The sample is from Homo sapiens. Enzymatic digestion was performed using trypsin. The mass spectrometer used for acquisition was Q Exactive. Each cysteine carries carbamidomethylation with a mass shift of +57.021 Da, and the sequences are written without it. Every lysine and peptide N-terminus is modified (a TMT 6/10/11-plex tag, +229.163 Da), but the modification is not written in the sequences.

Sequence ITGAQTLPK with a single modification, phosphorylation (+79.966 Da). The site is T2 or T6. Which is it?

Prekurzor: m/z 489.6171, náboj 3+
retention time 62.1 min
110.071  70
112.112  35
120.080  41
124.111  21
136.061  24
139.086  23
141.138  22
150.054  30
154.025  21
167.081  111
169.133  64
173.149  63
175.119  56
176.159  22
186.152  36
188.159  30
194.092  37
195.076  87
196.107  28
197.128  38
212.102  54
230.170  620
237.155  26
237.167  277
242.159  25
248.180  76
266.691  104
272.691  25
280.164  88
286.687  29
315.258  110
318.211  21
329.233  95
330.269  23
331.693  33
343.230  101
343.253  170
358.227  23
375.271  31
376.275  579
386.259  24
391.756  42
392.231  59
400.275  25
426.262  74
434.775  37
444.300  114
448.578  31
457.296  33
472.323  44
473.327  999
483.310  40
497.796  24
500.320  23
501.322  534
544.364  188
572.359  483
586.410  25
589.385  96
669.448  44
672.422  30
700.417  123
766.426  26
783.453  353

Site: T6. Peptide: ITGAQT(+79.97)LPK. The observation of b3 at 501.322, b4 at 572.359 and b5 at 700.417 is consistent with T6 and inconsistent with T2.

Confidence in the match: 0.99
Ions assigned:
376.275  y1
473.327  y2
237.167  y2++
586.410  y3
343.253  b1
444.300  b2
501.322  b3
572.359  b4
700.417  b5
669.448  y4-H3PO4
434.775  y6-H3PO4++
483.310  b3-H2O
783.453  b6-H3PO4
315.258  a1
544.364  a4
672.422  a5
230.170  tag ion